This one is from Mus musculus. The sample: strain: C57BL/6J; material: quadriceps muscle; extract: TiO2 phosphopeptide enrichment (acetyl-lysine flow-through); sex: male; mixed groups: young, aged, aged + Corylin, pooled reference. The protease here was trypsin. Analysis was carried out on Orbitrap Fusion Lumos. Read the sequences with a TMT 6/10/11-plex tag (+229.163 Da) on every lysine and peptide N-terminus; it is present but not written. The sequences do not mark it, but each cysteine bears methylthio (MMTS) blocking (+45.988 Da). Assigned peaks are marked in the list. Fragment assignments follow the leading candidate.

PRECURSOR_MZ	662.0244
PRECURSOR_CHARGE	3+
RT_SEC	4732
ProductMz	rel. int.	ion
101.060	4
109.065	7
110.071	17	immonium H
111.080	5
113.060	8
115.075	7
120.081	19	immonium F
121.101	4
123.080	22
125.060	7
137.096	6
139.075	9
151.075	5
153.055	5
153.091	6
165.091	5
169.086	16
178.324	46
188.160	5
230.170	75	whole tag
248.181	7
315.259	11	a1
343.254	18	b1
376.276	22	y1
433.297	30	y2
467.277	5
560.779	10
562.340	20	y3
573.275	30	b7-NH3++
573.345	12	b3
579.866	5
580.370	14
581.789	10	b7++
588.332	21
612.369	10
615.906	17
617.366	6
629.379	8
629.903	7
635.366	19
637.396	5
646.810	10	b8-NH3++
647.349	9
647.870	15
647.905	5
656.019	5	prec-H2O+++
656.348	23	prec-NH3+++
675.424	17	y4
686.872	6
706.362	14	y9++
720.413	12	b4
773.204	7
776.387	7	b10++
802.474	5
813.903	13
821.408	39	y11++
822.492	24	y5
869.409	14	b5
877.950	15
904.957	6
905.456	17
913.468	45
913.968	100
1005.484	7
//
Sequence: ITEFCHRFLEGK (confidence 0.99)
Formula: C84[13C]8H144N20[15N]2O22S2
Monoisotopic mass: 1983.0476 Da
Precursor error: +1.9 ppm
Matched intensity: 44%
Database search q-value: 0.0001
Observed mass: 1983.051 Da